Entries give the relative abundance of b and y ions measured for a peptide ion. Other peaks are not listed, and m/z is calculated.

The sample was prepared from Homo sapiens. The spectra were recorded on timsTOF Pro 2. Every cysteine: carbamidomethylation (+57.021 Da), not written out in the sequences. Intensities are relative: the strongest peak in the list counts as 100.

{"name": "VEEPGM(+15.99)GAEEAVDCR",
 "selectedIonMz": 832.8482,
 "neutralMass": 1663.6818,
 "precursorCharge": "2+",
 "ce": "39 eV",
 "msms": {"229.118": [100, "b2"], "335.150": [71, "y2"], "358.161": [45, "b3"], "450.177": [64, "y3"], "549.245": [85, "y4"], "620.282": [75, "y5"], "659.271": [35, "b6"], "749.325": [27, "y6"], "787.329": [56, "b8"], "878.367": [50, "y7"], "916.372": [52, "b9"], "949.404": [31, "y8"], "1006.426": [78, "y9"], "1210.483": [54, "y11"], "1215.520": [20, "b12"], "1307.536": [45, "y12"], "1436.578": [18, "y13"]}}

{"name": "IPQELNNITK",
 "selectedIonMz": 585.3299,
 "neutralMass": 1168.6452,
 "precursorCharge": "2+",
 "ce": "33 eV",
 "msms": {"211.144": [19, "b2"], "248.160": [39, "y2"], "339.203": [20, "b3"], "361.245": [26, "y3"], "468.245": [33, "b4"], "475.287": [42, "y4"], "581.329": [11, "b5"], "589.330": [31, "y5"], "695.372": [13, "b6"], "702.414": [66, "y6"], "809.415": [58, "b7"], "831.457": [100, "y7"], "922.499": [17, "b8"], "959.516": [77, "y8"], "1023.547": [23, "b9"], "1056.568": [50, "y9"]}}

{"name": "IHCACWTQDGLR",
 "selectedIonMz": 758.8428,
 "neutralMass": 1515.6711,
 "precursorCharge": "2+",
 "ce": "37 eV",
 "msms": {"251.150": [70, "b2"], "345.224": [48, "y3"], "411.181": [18, "b3"], "588.310": [84, "y5"], "689.358": [59, "y6"], "875.437": [42, "y7"], "929.376": [88, "b7"], "1035.468": [66, "y8"], "1106.505": [36, "y9"], "1266.535": [100, "y10"]}}

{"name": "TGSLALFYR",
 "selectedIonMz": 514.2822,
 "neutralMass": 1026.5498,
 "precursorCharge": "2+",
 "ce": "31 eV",
 "msms": {"246.108": [25, "b3"], "338.182": [23, "y2"], "430.230": [28, "b5"], "485.251": [38, "y3"], "598.335": [96, "y4"], "669.372": [100, "y5"], "782.456": [55, "y6"], "869.488": [39, "y7"], "926.509": [15, "y8"]}}

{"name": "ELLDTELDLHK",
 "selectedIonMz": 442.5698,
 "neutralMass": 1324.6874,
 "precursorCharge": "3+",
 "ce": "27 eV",
 "msms": {"284.172": [28, "y2"], "397.256": [59, "y3"], "485.746": [100, "y8^2"], "512.283": [34, "y4"], "542.288": [45, "y9^2"], "625.367": [60, "y5"], "754.409": [31, "y6"], "855.457": [61, "y7"], "970.484": [38, "y8"]}}

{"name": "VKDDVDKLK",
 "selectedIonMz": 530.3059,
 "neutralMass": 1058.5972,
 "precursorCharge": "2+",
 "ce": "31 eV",
 "msms": {"228.171": [31, "b2"], "343.198": [100, "b3"], "388.292": [60, "y3"], "458.225": [39, "b4"], "503.319": [56, "y4"], "602.387": [68, "y5"], "672.320": [70, "b6"], "717.414": [38, "y6"], "832.441": [55, "y7"], "913.499": [34, "b8"], "960.536": [29, "y8"]}}

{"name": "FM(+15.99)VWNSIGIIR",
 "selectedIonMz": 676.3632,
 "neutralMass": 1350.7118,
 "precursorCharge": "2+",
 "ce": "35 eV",
 "msms": {"295.111": [40, "b2"], "394.180": [30, "b3"], "401.287": [48, "y3"], "458.309": [100, "y4"], "571.393": [31, "y5"], "580.259": [29, "b4"], "772.468": [86, "y7"], "781.334": [29, "b6"], "958.547": [34, "y8"], "1057.615": [20, "y9"], "1204.651": [27, "y10"]}}

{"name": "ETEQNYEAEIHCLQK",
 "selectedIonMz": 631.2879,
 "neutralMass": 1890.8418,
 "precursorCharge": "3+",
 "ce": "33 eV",
 "msms": {"360.140": [73, "b3"], "499.758": [90, "y8^2"], "548.286": [32, "y4"], "564.279": [80, "y9^2"], "645.811": [100, "y10^2"], "685.345": [63, "y5"], "702.832": [79, "y11^2"], "766.862": [63, "y12^2"], "798.429": [36, "y6"], "831.383": [91, "y13^2"], "894.348": [58, "b7"], "927.472": [51, "y7"], "998.509": [22, "y8"], "1127.551": [16, "y9"]}}

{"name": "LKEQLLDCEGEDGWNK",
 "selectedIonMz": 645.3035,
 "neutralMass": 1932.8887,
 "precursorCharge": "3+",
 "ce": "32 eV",
 "msms": {"242.186": [19, "b2"], "261.156": [15, "y2"], "371.229": [11, "b3"], "403.177": [8, "y7^2"], "420.745": [18, "b7^2"], "447.235": [12, "y3"], "499.287": [30, "b4"], "500.760": [22, "b8^2"], "504.257": [27, "y4"], "547.714": [41, "y9^2"], "565.282": [26, "b9^2"], "605.227": [18, "y10^2"], "612.372": [29, "b5"], "619.283": [34, "y5"], "661.770": [14, "y11^2"], "715.827": [16, "b12^2"], "718.312": [17, "y12^2"], "725.456": [32, "b6"], "748.326": [11, "y6"], "805.348": [100, "y7"], "837.377": [8, "b14^2"], "840.483": [26, "b7"], "846.862": [23, "y14^2"], "894.399": [21, "b15^2"], "910.910": [24, "y15^2"], "934.390": [29, "y8"], "1000.513": [21, "b8"], "1094.421": [25, "y9"], "1129.556": [12, "b9"], "1186.577": [5, "b10"], "1209.448": [9, "y10"]}}